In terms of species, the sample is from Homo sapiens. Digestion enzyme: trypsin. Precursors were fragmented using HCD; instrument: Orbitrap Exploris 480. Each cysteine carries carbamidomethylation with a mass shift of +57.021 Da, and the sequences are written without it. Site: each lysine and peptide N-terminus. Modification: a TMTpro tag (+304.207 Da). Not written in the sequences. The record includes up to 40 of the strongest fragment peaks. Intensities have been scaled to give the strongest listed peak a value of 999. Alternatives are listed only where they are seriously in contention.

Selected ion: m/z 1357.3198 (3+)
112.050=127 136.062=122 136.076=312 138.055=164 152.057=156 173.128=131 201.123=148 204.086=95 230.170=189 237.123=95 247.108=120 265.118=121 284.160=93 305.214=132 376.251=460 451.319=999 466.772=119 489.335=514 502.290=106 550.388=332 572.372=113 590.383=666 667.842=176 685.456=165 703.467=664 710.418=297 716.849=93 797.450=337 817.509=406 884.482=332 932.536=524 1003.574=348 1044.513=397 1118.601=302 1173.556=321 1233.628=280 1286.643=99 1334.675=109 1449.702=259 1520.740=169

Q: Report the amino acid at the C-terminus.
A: Lysine, written K.

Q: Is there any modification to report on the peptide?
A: No reportable modification.

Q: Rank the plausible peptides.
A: ALTINDADDTDAGTYTVTVENANNLECSSCVK
Estimated confidence: 99%

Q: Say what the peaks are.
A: 451.319 (y1); 590.383 (b3); 703.467 (b4); 932.536 (b6); 489.335 (b2); 376.251 (b1); 817.509 (b5); 1044.513 (y6); 1003.574 (b7); 797.450 (y4); 550.388 (y2); 884.482 (y5); 1173.556 (y7); 136.076 (Y immonium); 1118.601 (b8); 710.418 (y3); 1233.628 (b9); 1449.702 (b11); 1520.740 (b12); 685.456 (b4-H2O); 201.123 (TV internal); 305.214 (tag ion); 173.128 (TV-CO internal); 265.118 (TY internal); 247.108 (TY-H2O internal); 572.372 (b3-H2O); 1334.675 (b10); 1286.643 (y8); 237.123 (TY-CO internal)